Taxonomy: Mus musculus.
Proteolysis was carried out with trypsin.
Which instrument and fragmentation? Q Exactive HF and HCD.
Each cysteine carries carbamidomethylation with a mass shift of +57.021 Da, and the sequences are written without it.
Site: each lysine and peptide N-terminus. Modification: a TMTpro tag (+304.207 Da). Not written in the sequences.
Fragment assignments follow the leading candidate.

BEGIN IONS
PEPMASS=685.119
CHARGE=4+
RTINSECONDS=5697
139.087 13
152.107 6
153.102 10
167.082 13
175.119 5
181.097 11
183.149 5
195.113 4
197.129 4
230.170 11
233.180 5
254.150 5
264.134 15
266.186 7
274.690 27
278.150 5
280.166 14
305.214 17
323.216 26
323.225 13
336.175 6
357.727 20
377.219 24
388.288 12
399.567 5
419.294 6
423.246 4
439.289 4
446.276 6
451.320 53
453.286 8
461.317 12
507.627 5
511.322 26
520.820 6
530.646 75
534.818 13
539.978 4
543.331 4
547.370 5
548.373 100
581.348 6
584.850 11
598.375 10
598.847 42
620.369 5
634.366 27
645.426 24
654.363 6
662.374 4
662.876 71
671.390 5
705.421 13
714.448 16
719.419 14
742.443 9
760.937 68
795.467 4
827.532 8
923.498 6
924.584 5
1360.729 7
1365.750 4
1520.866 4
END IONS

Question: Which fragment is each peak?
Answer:
| m/z | ion |
|---|---|
| 451.320 | y1+ +K |
| 548.373 | y2+ +P |
| 274.690 | y2++ |
| 645.426 | y3+ +P |
| 323.216 | y3++ |
| 461.317 | b1+ +R |
| 598.375 | b2+ +H |
| 453.286 | b5++ +PPL |
| 534.818 | b6++ +Y |
| 598.847 | b7++ +Q |
| 399.567 | b7+++ |
| 634.366 | b8++ +A |
| 423.246 | b8+++ |
| 662.876 | b9++ +G |
| 719.419 | b10++ +L |
| 714.448 | y4-H3PO4+ |
| 357.727 | y4-H3PO4++ |
| 827.532 | y5-H3PO4+ |
| 924.584 | y6-H3PO4+ |
| 511.322 | y7-H3PO4++ |
| 581.348 | b2-NH3+ |
| 654.363 | b9-NH3++ |
| 1520.866 | b11-H3PO4+ |
| 760.937 | b11-H3PO4++ |
| 195.113 | int(PP) |
| 305.214 | whole tag |

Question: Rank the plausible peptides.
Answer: RHPPLYQAGLT[Phospho]PPLS[Phospho]PPK (confidence 99%)

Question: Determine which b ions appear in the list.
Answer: b1, b2, b5, b6, b7, b8, b9 and b10.

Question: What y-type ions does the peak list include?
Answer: y1, y2 and y3.